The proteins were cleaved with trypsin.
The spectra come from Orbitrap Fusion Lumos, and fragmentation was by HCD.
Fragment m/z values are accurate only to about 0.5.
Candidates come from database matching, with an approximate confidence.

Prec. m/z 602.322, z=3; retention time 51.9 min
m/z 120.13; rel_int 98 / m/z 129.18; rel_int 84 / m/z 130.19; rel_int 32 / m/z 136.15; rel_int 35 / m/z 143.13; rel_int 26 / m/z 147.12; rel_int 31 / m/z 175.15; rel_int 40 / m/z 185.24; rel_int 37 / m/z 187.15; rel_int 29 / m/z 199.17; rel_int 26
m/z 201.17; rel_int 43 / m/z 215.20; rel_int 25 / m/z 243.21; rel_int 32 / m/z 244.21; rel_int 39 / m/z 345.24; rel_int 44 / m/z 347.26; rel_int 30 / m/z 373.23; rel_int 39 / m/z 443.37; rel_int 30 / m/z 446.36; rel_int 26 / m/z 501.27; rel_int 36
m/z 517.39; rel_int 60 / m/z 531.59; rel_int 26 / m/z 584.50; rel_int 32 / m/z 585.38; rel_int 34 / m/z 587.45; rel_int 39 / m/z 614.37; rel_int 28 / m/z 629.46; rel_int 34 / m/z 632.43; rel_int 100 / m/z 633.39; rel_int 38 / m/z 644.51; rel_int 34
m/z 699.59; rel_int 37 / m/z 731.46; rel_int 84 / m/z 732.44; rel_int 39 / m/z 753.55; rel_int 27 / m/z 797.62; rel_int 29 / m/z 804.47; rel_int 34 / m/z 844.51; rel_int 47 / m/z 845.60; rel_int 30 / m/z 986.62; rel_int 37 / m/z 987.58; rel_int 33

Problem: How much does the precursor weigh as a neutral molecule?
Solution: A neutral mass of 1803.944 Da follows from (m/z − 1.00728) × 3.

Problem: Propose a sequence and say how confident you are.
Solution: EGGFQLSNKIVDAVATR
Probability correct: 99%

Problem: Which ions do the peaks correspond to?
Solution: y6+ or b6+ 632.43, immonium F 120.13, y7+ 731.46, y5+ 517.39, y8+ 844.51, y1+ 175.15, b4-H2O+ 373.23, y11++ or b11++ 587.45, y7+ M+1 732.44, b3+ 244.21, b5-H2O+ 501.27, y8+ M+1 845.60, y3+ 347.26, b2+ 187.15, b6-H2O+ or y6-H2O+ 614.37, y4+ 446.36

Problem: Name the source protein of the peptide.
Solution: Uncharacterized protein (A0A913X0D8), residues 599 to 615 (not unique: other genes encoding it, 1).

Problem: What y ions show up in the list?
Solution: y1, y3, y4, y5, y7 and y8.

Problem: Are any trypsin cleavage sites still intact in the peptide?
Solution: 1; cleavage was missed after K9.